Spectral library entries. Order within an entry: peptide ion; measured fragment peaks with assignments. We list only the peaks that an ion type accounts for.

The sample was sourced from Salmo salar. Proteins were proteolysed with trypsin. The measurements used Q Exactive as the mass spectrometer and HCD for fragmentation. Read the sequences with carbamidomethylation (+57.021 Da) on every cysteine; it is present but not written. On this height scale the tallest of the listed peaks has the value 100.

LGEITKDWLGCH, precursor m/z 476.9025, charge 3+
- 102.055 (9) <imm. E>
- 110.071 (39) <imm. H>
- 143.118 (13) <a2>
- 156.076 (100) <y1>
- 159.091 (10) <imm. W>
- 171.112 (29) <b2>
- 187.071 (16) <y3++>
- 187.144 (8) <int(IT-CO)>
- 215.139 (25) <int(IT)>
- 230.149 (18) <int(TK)>
- 272.159 (22) <a3>
- 300.154 (9) <b3>
- 373.128 (41) <y3>
- 401.201 (8) <int(GEIT)>
- 486.215 (17) <y4>
- 658.306 (12) <y11++>
- 672.288 (11) <y5>
- 787.316 (19) <y6>
- 915.402 (9) <y7>
- 1016.449 (9) <y8>
Certainty: confident

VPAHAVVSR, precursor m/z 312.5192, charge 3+
- 110.072 (100) <imm. H>
- 112.087 (13) <imm. R-NH3>
- 141.102 (19) <int(PA-CO)>
- 158.092 (14) <y1-NH3>
- 169.098 (9) <int(PA)>
- 175.119 (59) <y1>
- 181.108 (13) <int(AH-CO)>
- 209.104 (42) <int(AH)>
- 245.125 (11) <y2-NH3>
- 262.147 (10) <y2>
- 306.158 (40) <int(PAH)>
- 334.695 (97) <y6++>
- 361.219 (31) <y3>
- 370.214 (20) <y7++>
- 377.193 (11) <int(PAHA)>
- 418.740 (20) <y8++>
- 460.288 (41) <y4>
- 531.325 (75) <y5>
- 668.382 (18) <y6>
- 739.421 (9) <y7>
Certainty: confident

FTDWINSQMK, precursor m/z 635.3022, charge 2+
- 101.071 (3) <imm. Q>
- 120.081 (100) <imm. F>
- 129.103 (3) <y1-H2O>
- 130.086 (5) <y1-NH3>
- 147.113 (6) <y1>
- 159.092 (25) <imm. W>
- 216.098 (4) <int(SQ)>
- 221.129 (40) <a2>
- 228.135 (3) <int(IN)>
- 231.113 (13) <b2-H2O>
- 249.123 (14) <b2>
- 274.119 (10) <int(DW-CO)>
- 278.154 (9) <y2>
- 302.114 (13) <int(DW)>
- 330.142 (5) <int(NSQ)>
- 346.140 (13) <b3-H2O>
- 364.150 (10) <b3>
- 388.201 (3) <y3-H2O>
- 403.161 (4) <int(TDW)>
- 406.213 (5) <y3>
- 493.245 (9) <y4>
- 590.259 (5) <y5-NH3>
- 607.286 (26) <y5>
- 720.373 (21) <y6>
- 906.458 (13) <y7>
- 1021.474 (14) <y8>
- 1122.511 (5) <y9>
Certainty: confident